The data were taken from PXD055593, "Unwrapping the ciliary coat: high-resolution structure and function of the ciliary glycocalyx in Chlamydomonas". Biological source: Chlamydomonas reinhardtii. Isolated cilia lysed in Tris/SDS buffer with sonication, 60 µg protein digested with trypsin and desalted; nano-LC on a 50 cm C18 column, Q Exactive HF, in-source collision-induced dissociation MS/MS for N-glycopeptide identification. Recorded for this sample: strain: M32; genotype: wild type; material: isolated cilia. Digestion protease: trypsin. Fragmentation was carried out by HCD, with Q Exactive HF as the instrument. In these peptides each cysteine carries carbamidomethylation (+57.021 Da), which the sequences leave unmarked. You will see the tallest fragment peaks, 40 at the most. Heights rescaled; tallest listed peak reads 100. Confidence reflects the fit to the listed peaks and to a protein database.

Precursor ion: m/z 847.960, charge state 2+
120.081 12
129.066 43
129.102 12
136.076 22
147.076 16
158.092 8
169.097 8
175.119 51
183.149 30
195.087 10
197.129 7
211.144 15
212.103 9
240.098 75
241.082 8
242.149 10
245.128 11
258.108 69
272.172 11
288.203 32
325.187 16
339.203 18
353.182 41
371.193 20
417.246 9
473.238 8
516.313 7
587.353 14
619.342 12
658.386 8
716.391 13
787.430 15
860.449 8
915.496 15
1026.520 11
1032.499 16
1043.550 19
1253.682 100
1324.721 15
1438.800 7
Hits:
- EQLAPLQQAEAVEIR [99%]
PTMs: none
Chemical formula: C73H123N21O25
Bond coverage: 12 of 14
Observed mass: 1693.905 Da
Residues the ladder does not order: E1-Q2, P5-L6
Marked peaks: [(158.09, "y1-NH3"), (169.10, "internal AP"), (175.12, "y1"), (183.15, "internal PL-CO"), (211.14, "internal PL"), (240.10, "b2-H2O"), (241.08, "b2-NH3"), (242.15, "internal QL"), (258.11, "b2"), (288.20, "y2"), (339.20, "internal PLQ"), (353.18, "b3-H2O"), (371.19, "b3"), (417.25, "y3"), (516.31, "y4"), (587.35, "y5"), (716.39, "y6"), (787.43, "y7"), (915.50, "y8"), (1026.52, "y9-NH3"), (1043.55, "y9"), (1253.68, "y11"), (1324.72, "y12")]